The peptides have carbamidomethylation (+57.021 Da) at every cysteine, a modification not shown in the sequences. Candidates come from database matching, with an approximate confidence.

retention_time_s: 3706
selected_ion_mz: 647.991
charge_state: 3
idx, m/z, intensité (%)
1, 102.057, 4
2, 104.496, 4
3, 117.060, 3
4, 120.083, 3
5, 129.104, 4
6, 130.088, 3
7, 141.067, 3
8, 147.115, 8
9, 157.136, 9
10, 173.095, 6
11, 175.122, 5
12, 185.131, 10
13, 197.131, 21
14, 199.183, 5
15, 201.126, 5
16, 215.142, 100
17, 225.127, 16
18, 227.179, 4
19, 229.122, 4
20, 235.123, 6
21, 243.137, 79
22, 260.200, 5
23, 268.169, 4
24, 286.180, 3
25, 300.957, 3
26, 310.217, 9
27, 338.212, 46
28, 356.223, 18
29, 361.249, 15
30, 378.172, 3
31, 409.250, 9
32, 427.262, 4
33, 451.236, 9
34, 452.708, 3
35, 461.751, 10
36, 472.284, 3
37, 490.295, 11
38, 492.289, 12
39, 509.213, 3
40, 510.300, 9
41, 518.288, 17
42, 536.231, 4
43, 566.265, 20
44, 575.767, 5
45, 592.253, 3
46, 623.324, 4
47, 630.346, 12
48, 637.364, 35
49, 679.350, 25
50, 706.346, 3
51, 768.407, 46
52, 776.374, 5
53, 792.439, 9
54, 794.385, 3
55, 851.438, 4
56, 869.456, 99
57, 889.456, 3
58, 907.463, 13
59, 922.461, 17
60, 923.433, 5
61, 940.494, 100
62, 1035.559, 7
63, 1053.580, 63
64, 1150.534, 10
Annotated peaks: y1 at 175.122, y3 at 451.236, y4 at 566.265, y5 at 679.350, y6 at 792.439, y7 at 907.463, b2 at 235.123, b4 at 536.231, b6 at 706.346, b10 at 1150.534, b10++ at 575.767, y7-H2O at 889.456, b8-H2O++ at 452.708, Imm-E at 102.057, Imm-F at 120.083
Candidates:
- PHWDLGTDLDILDFER | 90%
Share of listed intensity explained: 12% | Bond coverage: 9 of 15 | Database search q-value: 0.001 | Protein: Serine--tRNA ligase (serS, A0A1D2L135) | Species: Brochothrix thermosphacta | Precursor neutral mass: 1940.951 Da

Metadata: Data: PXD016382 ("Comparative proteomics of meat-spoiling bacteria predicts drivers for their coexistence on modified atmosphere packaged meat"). Proteins were proteolysed with trypsin. Note that the data were acquired on Q Exactive HF-X with HCD fragmentation.